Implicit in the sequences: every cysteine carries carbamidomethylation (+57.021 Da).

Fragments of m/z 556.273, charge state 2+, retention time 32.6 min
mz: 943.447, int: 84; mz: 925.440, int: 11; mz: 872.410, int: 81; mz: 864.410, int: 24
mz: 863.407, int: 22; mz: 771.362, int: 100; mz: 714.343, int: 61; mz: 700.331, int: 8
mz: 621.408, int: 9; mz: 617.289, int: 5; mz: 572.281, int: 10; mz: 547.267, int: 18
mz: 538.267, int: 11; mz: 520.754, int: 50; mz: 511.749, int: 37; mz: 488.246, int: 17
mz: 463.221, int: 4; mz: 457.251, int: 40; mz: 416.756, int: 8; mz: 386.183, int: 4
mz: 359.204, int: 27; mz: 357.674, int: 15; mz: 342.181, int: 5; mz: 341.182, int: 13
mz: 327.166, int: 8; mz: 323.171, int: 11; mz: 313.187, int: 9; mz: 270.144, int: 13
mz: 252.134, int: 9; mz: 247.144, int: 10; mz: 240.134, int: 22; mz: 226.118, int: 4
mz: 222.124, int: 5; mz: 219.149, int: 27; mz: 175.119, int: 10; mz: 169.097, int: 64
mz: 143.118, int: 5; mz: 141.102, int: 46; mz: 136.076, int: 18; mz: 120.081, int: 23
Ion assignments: y1 175.119; y3 359.204; y4 488.246; y5 617.289; y6 714.343; y6²⁺ 357.674; y7 771.362; y7²⁺ 386.183; y8 872.410; y9 943.447; y10²⁺ 520.754; b2 169.097; b3 240.134; b4 341.182; y3-NH3 342.181; y9-H2O 925.440; y9-H2O²⁺ 463.221; y10-H2O²⁺ 511.749; b3-H2O 222.124; b4-H2O 323.171; a2 141.102; a4 313.187; parent-H2O²⁺ 547.267; int. PAT-H2O 252.134; int. PAT 270.144; int. PATG 327.166
ID: APATGPEEPSR
Confidence: very high, 99%
PTMs: none | Explained intensity: 77% | Cleavages seen: 9 of 10 | Taxon: Homo sapiens | Order not shown by the fragments: P9-S10

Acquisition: The sample was obtained from Homo sapiens. Fragmentation = HCD.